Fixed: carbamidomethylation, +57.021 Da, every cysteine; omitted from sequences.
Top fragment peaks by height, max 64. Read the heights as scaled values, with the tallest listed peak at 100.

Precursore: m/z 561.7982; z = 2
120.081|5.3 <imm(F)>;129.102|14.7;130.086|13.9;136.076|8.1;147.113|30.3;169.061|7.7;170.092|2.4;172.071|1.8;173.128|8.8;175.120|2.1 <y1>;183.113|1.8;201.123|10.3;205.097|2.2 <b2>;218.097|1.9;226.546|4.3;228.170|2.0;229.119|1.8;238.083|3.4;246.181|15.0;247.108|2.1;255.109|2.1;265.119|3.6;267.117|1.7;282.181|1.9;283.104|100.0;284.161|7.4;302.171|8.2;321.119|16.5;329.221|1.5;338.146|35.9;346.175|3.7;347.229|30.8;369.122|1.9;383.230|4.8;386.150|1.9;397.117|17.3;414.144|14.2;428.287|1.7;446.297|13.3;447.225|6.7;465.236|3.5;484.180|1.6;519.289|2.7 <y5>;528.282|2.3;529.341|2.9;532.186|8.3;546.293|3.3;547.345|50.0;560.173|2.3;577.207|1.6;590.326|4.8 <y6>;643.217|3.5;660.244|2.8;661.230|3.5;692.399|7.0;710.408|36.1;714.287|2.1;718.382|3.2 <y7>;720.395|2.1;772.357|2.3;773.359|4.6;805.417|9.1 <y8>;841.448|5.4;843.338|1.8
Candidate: FGISQAGSTVR (more likely than not)
Measured neutral mass: 1121.582 Da

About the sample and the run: Source species: Fervidobacterium pennivorans DSM 9078. Experimental condition: strain: DSM 9078; genome: CP003260. Digestion was done with trypsin. Acquired on Orbitrap Exploris 480.